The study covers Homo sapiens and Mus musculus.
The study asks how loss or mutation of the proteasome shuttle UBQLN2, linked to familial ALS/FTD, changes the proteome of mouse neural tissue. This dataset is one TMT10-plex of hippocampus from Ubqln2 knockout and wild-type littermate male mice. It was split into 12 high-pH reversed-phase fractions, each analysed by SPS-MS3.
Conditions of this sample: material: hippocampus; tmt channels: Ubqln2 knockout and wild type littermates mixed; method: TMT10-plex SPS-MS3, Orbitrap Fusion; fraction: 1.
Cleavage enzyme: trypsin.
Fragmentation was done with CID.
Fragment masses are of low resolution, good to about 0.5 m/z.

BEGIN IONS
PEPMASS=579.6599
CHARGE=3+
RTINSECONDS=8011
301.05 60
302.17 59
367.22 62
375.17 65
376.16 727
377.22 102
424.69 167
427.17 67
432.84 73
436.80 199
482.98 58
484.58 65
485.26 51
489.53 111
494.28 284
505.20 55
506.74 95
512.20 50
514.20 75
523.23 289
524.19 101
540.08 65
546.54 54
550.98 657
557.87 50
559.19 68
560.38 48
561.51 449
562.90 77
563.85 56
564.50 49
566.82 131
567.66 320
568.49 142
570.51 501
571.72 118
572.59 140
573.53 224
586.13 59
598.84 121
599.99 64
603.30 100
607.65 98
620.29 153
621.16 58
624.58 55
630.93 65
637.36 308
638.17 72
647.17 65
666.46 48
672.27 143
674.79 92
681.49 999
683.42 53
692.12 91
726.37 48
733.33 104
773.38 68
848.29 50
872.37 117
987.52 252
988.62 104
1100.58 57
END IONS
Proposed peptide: [TMT6plex]-ISMPDVDLNFK[TMT6plex] (95%)
Chemical formula: C73[13C]8H131N15[15N]2O22S
Monoisotopic mass: 1735.9584 Da
Precursor error: -0.3 ppm
Share of listed intensity explained: 59%
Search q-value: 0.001
Protein: AHNAK nucleoprotein (Ahnak, E9Q616)
Residues: 1893-1903
Observed mass: 1735.958 Da
Residues the ladder does not order: I1-M3, P4-D5
Assigned peaks: y1 376.16 | y1 isotope 377.22 | b6^2+ 436.80 | y6^2+ 482.98 | b7^2+ 494.28 | y2 523.23 | y2 isotope 524.19 | b8^2+ 550.98 | b3 561.51 | b9-18^2+ 598.84 | b9^2+ 607.65 | y3-17 620.29 | y3-17 isotope 621.16 | y3 637.36 | y3 isotope 638.17 | b10-18^2+ 672.27 | b10^2+ 681.49 | y4-17 733.33 | b5 773.38 | b6 872.37 | b7 987.52 | b7 isotope 988.62 | b8 1100.58